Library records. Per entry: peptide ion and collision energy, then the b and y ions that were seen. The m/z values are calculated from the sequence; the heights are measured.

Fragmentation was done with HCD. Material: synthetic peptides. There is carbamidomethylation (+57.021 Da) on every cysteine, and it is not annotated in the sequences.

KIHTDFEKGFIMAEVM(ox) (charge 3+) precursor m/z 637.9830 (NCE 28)
[
[166.053,1000] = y1
[242.186,36] = b2
[265.122,320] = y2
[379.245,45] = b3
[394.164,13] = y3
[465.201,21] = y4
[480.293,15] = b4
[595.320,36] = b5
[602.311,50] = b10(2+)
[658.854,87] = b11(2+)
[724.374,124] = b12(2+)
[742.388,23] = b6
[759.892,162] = b13(2+)
[824.414,464] = b14(2+)
[871.431,48] = b7
[873.948,226] = b15(2+)
[999.526,23] = b8
]

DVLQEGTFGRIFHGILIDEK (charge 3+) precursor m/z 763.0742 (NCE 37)
[
[147.113,254] = y1
[215.103,1000] = b2
[276.155,539] = y2
[328.187,200] = b3
[391.182,399] = y3
[456.245,27] = b4
[462.761,30] = y8(2+)
[504.266,227] = y4
[552.278,169] = b10(2+)
[585.288,56] = b5
[608.820,101] = b11(2+)
[617.350,241] = y5
[699.399,40] = y12(2+)
[730.435,60] = y6
[750.883,21] = b13(2+)
[772.933,49] = y13(2+)
[787.456,214] = y7
[823.457,48] = y14(2+)
[851.967,199] = y15(2+)
[916.489,274] = y16(2+)
[924.515,83] = y8
[980.518,93] = y17(2+)
[1037.060,70] = y18(2+)
[1071.583,43] = y9
[1086.594,89] = y19(2+)
[1103.548,26] = b10
[1216.632,46] = b11
[1363.700,32] = b12
]

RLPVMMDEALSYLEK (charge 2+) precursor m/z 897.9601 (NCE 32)
[
[147.113,978] = y1
[270.192,244] = b2
[276.155,876] = y2
[389.239,767] = y3
[422.214,58] = b7(2+)
[466.314,220] = b4
[486.736,367] = b8(2+)
[522.254,667] = b9(2+)
[552.303,446] = y4
[578.796,285] = b10(2+)
[597.354,235] = b5
[622.312,425] = b11(2+)
[639.335,502] = y5
[703.844,60] = b12(2+)
[728.395,234] = b6
[752.419,109] = y6
[760.386,48] = b13(2+)
[763.367,45] = y13(2+)
[823.456,117] = y7
[843.422,809] = b7
[952.499,206] = y8
[972.464,583] = b8
[1043.501,998] = b9
[1067.526,90] = y9
[1156.585,652] = b10
[1198.566,94] = y10
[1243.617,897] = b11
[1329.606,56] = y11
[1406.681,1000] = b12
[1519.765,634] = b13
[1525.728,117] = y13
[1638.812,61] = y14
[1648.807,545] = b14
]

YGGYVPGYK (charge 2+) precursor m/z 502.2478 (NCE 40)
[
[147.113,159] = y1
[221.092,170] = b2
[278.114,237] = b3
[310.176,141] = y2
[367.198,115] = y3
[441.177,11] = b4
[464.250,1000] = y4
[563.319,63] = y5
[783.404,22] = y7
[840.425,64] = y8
]

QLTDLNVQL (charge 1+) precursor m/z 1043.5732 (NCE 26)
[
[242.150,292] = b2
[260.160,263] = y2
[359.229,173] = y3
[458.225,357] = b4
[571.309,343] = b5
[685.352,549] = b6
[784.420,1000] = b7
[802.430,138] = y7
]

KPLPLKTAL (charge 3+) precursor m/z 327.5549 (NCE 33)
[
[132.102,312] = y1
[203.139,62] = y2
[226.155,490] = b2
[273.186,34] = y5(2+)
[321.713,46] = y6(2+)
[339.239,1000] = b3
[378.255,66] = y7(2+)
[432.282,334] = y4
[436.292,218] = b4
[545.366,79] = y5
[549.376,125] = b5
[642.419,23] = y6
[677.471,51] = b6
]

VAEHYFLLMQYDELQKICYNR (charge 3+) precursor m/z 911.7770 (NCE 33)
[
[171.113,310] = b2
[175.119,357] = y1
[437.214,476] = b4
[452.225,333] = y3
[600.278,572] = b5
[612.256,843] = y4
[725.340,1000] = y5
[747.346,500] = b6
[853.435,779] = y6
[860.430,626] = b7
[880.908,522] = y13(2+)
[973.514,843] = b8
[981.493,786] = y7
[1067.527,231] = y16(2+)
[1104.555,345] = b9
[1223.620,300] = y9
[1338.647,350] = y10
[1501.710,358] = y11
]

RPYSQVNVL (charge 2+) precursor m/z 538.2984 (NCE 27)
[
[132.102,103] = y1
[231.170,166] = y2
[254.161,56] = b2
[316.661,45] = b5(2+)
[345.213,26] = y3
[366.195,138] = b6(2+)
[417.224,53] = b3
[423.217,730] = b7(2+)
[444.282,6] = y4
[472.751,513] = b8(2+)
[504.257,31] = b4
[632.315,368] = b5
[731.383,391] = b6
[822.436,2] = y7
[845.426,1000] = b7
[944.495,243] = b8
]

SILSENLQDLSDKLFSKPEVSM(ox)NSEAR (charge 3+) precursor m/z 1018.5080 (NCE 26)
[
[175.119,60] = y1
[201.123,1000] = b2
[246.156,202] = y2
[314.207,347] = b3
[375.199,14] = y3
[401.239,154] = b4
[462.231,20] = y4
[530.282,65] = b5
[568.256,314] = y10(2+)
[576.274,26] = y5
[632.304,138] = y11(2+)
[644.325,113] = b6
[675.820,131] = y12(2+)
[722.370,50] = b13(2+)
[723.309,23] = y6
[749.354,135] = y13(2+)
[757.409,163] = b7
[778.912,16] = b14(2+)
[805.896,81] = y14(2+)
[810.341,120] = y7
[852.446,21] = b15(2+)
[869.943,178] = y15(2+)
[895.962,43] = b16(2+)
[909.409,94] = y8
[927.457,53] = y16(2+)
[960.010,85] = b17(2+)
[970.973,157] = y17(2+)
[1000.495,71] = b9
[1027.515,199] = y18(2+)
[1038.452,29] = y9
[1085.028,195] = y19(2+)
[1113.579,32] = b10
[1135.505,732] = y10
[1149.057,305] = y20(2+)
[1205.600,165] = y21(2+)
[1262.621,237] = y22(2+)
[1263.600,182] = y11
[1315.638,21] = b12
[1327.142,139] = y23(2+)
[1350.632,67] = y12
[1370.658,342] = y24(2+)
[1497.700,36] = y13
[1556.817,48] = b14
[1703.885,41] = b15
[1790.917,19] = b16
]

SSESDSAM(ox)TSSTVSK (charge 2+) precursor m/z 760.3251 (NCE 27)
[
[147.113,246] = y1
[175.071,468] = b2
[234.145,1000] = y2
[304.114,376] = b3
[506.173,325] = b5
[608.325,447] = y6
[709.373,784] = y7
[856.408,718] = y8
[927.445,695] = y9
[1014.477,841] = y10
[1129.504,669] = y11
[1216.536,873] = y12
]

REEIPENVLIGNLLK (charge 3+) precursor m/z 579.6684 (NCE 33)
[
[147.113,493] = y1
[260.197,278] = y2
[373.281,130] = y3
[415.194,205] = b3
[484.246,306] = b8(2+)
[528.278,950] = b4
[544.345,486] = y5
[657.429,811] = y6
[754.373,295] = b6
[770.513,633] = y7
[868.416,1000] = b7
[967.484,243] = b8
]

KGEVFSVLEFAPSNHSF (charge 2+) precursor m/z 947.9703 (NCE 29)
[
[166.086,11] = y1
[186.124,40] = b2
[253.118,27] = y2
[315.166,127] = b3
[390.177,291] = y3
[414.235,256] = b4
[504.220,74] = y4
[561.303,246] = b5
[568.803,6] = b10(2+)
[591.252,55] = y5
[604.322,15] = b11(2+)
[648.335,131] = b6
[688.305,1000] = y6
[747.404,300] = b7
[759.342,380] = y7
[821.915,418] = b15(2+)
[860.488,225] = b8
[865.431,472] = b16(2+)
[906.410,256] = y8
[989.530,207] = b9
[1035.453,194] = y9
[1136.599,172] = b10
[1148.537,218] = y10
[1207.636,403] = b11
[1247.605,43] = y11
[1304.688,11] = b12
[1334.638,87] = y12
[1391.721,11] = b13
[1481.706,21] = y13
[1505.763,15] = b14
]

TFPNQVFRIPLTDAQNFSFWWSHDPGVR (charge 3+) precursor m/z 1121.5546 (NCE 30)
[
[175.119,66] = y1
[249.123,36] = b2
[340.677,17] = y6(2+)
[384.193,10] = y7(2+)
[428.262,1000] = y4
[477.233,23] = y8(2+)
[543.289,46] = y5
[570.273,26] = y9(2+)
[643.807,18] = y10(2+)
[680.347,49] = y6
[687.323,22] = y11(2+)
[687.346,22] = b6
[760.857,12] = y12(2+)
[767.379,135] = y7
[817.879,19] = y13(2+)
[881.908,13] = y14(2+)
[953.459,153] = y8
[990.516,40] = b8
[1103.600,65] = b9
[1112.563,23] = b19(2+)
[1130.532,13] = y19(2+)
[1139.538,88] = y9
[1205.603,14] = b20(2+)
[1286.607,58] = y10
[1313.736,25] = b11
[1338.659,14] = y22(2+)
[1373.639,79] = y11
[1452.222,11] = y24(2+)
[1468.201,37] = b24(2+)
[1520.707,22] = y12
[1529.811,53] = b13
[1557.770,40] = y26(2+)
[1600.848,19] = b14
[1634.750,11] = y13
[1728.907,10] = b15
]

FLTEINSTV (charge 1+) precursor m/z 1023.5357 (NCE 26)
[
[219.134,55] = y2
[261.160,138] = b2
[306.166,40] = y3
[362.207,145] = b3
[420.209,111] = y4
[491.250,1000] = b4
[533.293,200] = y5
[604.334,712] = b5
[662.336,53] = y6
[718.377,383] = b6
[763.383,112] = y7
[805.409,393] = b7
[906.457,249] = b8
]